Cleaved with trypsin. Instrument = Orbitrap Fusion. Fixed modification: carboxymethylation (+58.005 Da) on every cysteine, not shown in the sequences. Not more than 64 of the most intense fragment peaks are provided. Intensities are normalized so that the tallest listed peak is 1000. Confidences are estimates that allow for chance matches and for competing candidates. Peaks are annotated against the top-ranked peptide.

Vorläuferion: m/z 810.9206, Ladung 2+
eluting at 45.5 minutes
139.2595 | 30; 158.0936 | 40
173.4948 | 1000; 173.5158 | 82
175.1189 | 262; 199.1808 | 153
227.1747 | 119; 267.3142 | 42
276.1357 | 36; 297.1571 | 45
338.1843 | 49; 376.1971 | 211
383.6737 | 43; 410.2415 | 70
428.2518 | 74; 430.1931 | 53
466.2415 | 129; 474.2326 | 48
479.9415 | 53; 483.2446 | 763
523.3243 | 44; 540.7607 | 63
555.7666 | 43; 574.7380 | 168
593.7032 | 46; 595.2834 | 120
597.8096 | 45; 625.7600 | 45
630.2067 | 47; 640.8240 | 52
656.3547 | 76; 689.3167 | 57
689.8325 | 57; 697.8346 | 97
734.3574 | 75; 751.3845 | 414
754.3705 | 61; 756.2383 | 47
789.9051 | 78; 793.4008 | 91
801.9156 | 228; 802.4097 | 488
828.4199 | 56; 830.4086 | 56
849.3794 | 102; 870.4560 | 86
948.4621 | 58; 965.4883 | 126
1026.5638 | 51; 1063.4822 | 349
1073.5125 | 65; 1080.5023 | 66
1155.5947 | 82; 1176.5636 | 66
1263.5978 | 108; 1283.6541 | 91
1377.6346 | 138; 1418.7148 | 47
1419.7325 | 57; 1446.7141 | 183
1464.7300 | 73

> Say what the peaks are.
y1+ 175.1189 | y2+ 338.1843 | y3+ 466.2415 | y4+ 595.2834 | y5+ 751.3845 | y7+ 965.4883 | y7++ 483.2446 | y8+ 1080.5023 | y8++ 540.7607 | y10++ 640.8240 | y11++ 697.8346 | y12++ 754.3705 | b2+ 227.1747 | b4+ 428.2518 | b6+ 656.3547 | b8+ 870.4560 | b9+ 1026.5638 | b10+ 1155.5947 | b11+ 1283.6541 | b12+ 1446.7141 | y1-NH3+ 158.0936 | y5-NH3+ 734.3574 | y6-NH3+ 849.3794 | y7-NH3+ 948.4621 | y7-H2O++ 474.2326 | y8-NH3+ 1063.4822 | y9-NH3+ 1176.5636 | y10-NH3+ 1263.5978 | y11-NH3+ 1377.6346 | y11-NH3++ 689.3167 | b4-H2O+ 410.2415 | b5-H2O+ 523.3243 | a2+ 199.1808 | precursor-H2O++ 801.9156 | precursor-NH3++ 802.4097 | int NSID 430.1931

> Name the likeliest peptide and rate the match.
LLNSIDVDREQYR
Confidence in the match: 0.99